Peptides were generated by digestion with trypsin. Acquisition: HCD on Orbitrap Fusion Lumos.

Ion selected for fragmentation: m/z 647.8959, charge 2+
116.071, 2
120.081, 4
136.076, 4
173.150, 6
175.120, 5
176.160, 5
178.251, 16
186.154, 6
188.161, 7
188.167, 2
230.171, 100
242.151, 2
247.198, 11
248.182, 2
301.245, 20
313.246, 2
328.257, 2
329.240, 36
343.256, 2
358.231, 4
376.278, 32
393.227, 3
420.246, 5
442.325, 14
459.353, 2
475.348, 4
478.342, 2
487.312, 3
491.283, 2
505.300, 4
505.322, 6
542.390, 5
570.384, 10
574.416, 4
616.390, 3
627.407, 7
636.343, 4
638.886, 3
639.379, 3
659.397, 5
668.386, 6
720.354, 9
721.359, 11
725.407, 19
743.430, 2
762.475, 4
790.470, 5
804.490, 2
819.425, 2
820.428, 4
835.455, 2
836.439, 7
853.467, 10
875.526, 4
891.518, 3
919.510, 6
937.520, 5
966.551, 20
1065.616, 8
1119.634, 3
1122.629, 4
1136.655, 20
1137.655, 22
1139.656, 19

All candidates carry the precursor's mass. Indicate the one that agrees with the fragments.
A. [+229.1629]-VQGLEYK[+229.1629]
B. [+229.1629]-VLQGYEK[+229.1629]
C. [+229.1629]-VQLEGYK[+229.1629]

Result: B, [+229.1629]-VLQGYEK[+229.1629]. b and y ions with a match: 6 for A, 12 for B and 6 for C.

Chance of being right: 99%
Labelled peaks: 136.076 immonium Y, 230.171 whole tag, 301.245 a1, 329.240 b1, 376.278 y1, 442.325 b2, 487.312 y2-H2O, 505.322 y2, 542.390 a3, 570.384 b3, 627.407 b4, 638.886 p-H2O++, 639.379 p-NH3++, 668.386 y3, 725.407 y4, 762.475 a5, 790.470 b5, 835.455 y5-H2O, 836.439 y5-NH3, 853.467 y5, 891.518 a6, 919.510 b6, 966.551 y6